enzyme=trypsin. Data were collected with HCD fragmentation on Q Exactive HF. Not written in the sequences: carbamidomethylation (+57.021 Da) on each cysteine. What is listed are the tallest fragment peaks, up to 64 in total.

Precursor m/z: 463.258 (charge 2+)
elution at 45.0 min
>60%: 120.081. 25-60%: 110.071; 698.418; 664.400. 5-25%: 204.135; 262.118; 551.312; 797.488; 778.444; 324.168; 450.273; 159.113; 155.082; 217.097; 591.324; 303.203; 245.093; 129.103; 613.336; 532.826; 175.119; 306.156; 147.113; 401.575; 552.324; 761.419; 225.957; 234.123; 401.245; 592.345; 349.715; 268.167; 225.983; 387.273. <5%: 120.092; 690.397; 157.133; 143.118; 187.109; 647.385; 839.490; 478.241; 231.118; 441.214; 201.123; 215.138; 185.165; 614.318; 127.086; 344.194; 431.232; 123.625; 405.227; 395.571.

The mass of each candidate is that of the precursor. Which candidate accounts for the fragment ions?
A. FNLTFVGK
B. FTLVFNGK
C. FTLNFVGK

A, i.e. FNLTFVGK. b and y ions that find a matching peak: 8 for A, 3 for B and 5 for C.

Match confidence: fairly confident
Peak labels: 120.081 Imm-F; 129.103 y1-H2O; 147.113 y1; 187.109 y2-NH3; 204.135 y2; 215.138 int. LT; 234.123 a2; 245.093 b2-NH3; 262.118 b2; 303.203 y3; 450.273 y4; 551.312 y5; 647.385 y6-NH3; 664.400 y6; 761.419 y7-NH3; 778.444 y7